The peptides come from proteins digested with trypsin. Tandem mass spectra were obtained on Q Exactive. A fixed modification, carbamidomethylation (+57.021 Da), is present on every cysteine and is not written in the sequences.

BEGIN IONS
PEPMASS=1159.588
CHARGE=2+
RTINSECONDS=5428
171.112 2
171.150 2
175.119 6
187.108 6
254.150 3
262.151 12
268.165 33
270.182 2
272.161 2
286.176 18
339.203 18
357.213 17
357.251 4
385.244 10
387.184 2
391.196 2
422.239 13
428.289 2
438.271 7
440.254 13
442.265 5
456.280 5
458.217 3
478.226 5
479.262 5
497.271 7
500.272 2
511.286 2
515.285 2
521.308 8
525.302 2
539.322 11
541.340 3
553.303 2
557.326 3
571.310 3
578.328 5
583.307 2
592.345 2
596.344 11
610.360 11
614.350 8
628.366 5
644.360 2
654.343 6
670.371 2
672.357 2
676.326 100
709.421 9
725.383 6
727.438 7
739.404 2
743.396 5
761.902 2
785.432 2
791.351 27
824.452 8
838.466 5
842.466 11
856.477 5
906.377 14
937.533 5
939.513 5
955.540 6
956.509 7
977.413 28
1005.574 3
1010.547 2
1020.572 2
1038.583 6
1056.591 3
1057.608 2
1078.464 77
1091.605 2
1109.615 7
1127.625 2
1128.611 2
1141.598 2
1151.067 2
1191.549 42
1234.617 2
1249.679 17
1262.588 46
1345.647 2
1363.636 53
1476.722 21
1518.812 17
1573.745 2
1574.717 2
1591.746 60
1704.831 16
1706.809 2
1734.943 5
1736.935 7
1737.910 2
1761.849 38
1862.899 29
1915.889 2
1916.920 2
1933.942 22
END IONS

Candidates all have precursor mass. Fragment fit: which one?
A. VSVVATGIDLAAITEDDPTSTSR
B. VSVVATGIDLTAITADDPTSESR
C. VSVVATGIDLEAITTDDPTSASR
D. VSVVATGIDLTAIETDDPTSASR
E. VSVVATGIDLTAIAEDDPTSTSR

Candidate B: VSVVATGIDLTAITADDPTSESR. b and y ions with a match: 18 for A, 29 for B, 18 for C, 23 for D and 23 for E.

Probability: 99%
Interpreted peaks: 175.12 y1+; 262.15 y2+; 391.20 y3+; 478.23 y4+; 676.33 y6+; 791.35 y7+; 906.38 y8+; 977.41 y9+; 1078.46 y10+; 1191.55 y11+; 1262.59 y12+; 1363.64 y13+; 1476.72 y14+; 1591.75 y15+; 1704.83 y16+; 1761.85 y17+; 1862.90 y18+; 1933.94 y19+; 187.11 b2+; 286.18 b3+; 385.24 b4+; 456.28 b5+; 557.33 b6+; 614.35 b7+; 727.44 b8+; 842.47 b9+; 955.54 b10+; 1056.59 b11+; 1127.63 b12+; 1573.75 y15-H2O+; 1574.72 y15-NH3+; 1916.92 y19-NH3+; 268.17 b3-H2O+; 438.27 b5-H2O+; 539.32 b6-H2O+; 596.34 b7-H2O+; 709.42 b8-H2O+; 824.45 b9-H2O+; 937.53 b10-H2O+; 1038.58 b11-H2O+; 1109.62 b12-H2O+; 357.25 a4+; 428.29 a5+; 1151.07 p-NH3++; 171.11 int. VA; 254.15 int. VAT-H2O; 270.18 int. VVA; 272.16 int. VAT; 357.21 int. SVVA